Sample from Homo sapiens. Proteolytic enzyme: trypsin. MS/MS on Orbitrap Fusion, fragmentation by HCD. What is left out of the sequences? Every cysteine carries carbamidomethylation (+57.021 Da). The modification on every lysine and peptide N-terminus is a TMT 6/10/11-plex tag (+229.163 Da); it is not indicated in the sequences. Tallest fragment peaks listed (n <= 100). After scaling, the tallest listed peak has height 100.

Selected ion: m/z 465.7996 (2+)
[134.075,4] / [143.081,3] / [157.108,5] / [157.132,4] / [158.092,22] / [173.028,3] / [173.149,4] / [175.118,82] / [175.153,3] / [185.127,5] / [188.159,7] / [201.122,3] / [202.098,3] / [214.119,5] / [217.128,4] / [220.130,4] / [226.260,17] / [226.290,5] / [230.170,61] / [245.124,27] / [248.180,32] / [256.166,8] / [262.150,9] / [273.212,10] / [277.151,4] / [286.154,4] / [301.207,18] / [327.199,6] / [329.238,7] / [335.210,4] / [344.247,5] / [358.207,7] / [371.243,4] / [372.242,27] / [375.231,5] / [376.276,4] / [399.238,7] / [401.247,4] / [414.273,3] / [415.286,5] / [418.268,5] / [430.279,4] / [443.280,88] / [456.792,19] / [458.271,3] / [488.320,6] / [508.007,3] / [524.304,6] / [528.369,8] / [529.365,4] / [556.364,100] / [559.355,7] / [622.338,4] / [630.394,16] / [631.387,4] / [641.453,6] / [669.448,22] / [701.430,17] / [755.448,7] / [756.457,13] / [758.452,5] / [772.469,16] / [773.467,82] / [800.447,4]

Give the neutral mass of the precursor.
Computed: 929.585 Da. Method: (m/z − 1.00728) × 2.

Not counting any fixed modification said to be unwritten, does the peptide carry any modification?
No modification to report.

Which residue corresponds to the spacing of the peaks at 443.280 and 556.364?
The observed gap, 113.084, agrees with the residue mass of leucine or isoleucine (L/I), 113.084.

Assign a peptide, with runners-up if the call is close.
AAALISR, 95%

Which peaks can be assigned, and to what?
AA internal 143.081
y1-H2O 157.108
AL-CO internal 157.132
y1-NH3 158.092
y1 175.118
AL internal 185.127
IS internal 201.122
intact tag 230.170
y2-NH3 245.124
AAL internal 256.166
y2 262.150
a1 273.212
b1 301.207
a2 344.247
y3-NH3 358.207
b2 372.242
y3 375.231
a3 415.286
b3 443.280
precursor-H2O^2 456.792
y4 488.320
a4 528.369
b4 556.364
y5 559.355
y6 630.394
a5 641.453
b5 669.448

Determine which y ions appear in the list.
y1, y2, y3, y4, y5 and y6.

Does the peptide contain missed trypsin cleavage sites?
None present.

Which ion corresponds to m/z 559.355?
The m/z 559.355 peak is y5, meaning the last 5 residues (ALISR), charge 1+.